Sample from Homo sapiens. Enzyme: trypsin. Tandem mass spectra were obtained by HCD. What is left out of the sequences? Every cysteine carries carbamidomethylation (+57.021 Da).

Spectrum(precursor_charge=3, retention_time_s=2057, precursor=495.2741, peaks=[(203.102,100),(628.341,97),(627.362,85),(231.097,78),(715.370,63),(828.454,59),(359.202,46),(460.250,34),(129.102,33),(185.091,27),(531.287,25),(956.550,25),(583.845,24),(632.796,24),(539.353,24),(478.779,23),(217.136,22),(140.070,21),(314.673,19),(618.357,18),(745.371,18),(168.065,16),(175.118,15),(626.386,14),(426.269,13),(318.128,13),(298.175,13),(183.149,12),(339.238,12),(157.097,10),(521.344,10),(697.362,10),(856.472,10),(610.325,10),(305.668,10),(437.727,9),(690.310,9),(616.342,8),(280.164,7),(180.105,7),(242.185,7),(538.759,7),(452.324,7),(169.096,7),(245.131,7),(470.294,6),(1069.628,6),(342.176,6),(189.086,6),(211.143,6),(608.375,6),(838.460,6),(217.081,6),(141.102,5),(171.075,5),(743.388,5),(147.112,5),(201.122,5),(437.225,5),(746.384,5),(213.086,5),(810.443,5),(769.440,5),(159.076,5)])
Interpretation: TESPIKLSPATPSR [99%]
Modified residues: none
Elemental formula: C64H110N18O22
Calculated monoisotopic mass: 1482.8042 Da
Intensity explained: 80%
Bonds covered: 11 of 13
Taxon: Homo sapiens
Matched peaks: 175.118 (y1), 359.202 (y3), 180.105 (y3^2), 460.250 (y4), 531.287 (y5), 628.341 (y6), 314.673 (y6^2), 715.370 (y7), 828.454 (y8), 956.550 (y9), 478.779 (y9^2), 1069.628 (y10), 583.845 (y11^2), 627.362 (y12^2), 231.097 (b2), 318.128 (b3), 769.440 (b7), 856.472 (b8), 342.176 (y3-NH3), 610.325 (y6-H2O), 305.668 (y6-H2O^2), 697.362 (y7-H2O), 810.443 (y8-H2O), 618.357 (y12-H2O^2), 213.086 (b2-H2O), 838.460 (b8-H2O), 203.102 (a2), 141.102 (int(PA-CO)), 157.097 (int(SP-CO)), 169.096 (int(PA)), 183.149 (int(PI-CO)), 185.091 (int(SP)), 189.086 (int(ES-CO)), 201.122 (int(LS)), 211.143 (int(PI)), 217.081 (int(ES)), 242.185 (int(IK)), 280.164 (int(SPI-H2O)), 298.175 (int(SPI)), 339.238 (int(PIK)), 426.269 (int(SPIK)), 452.324 (int(PIKL)), 539.353 (int(PIKLS))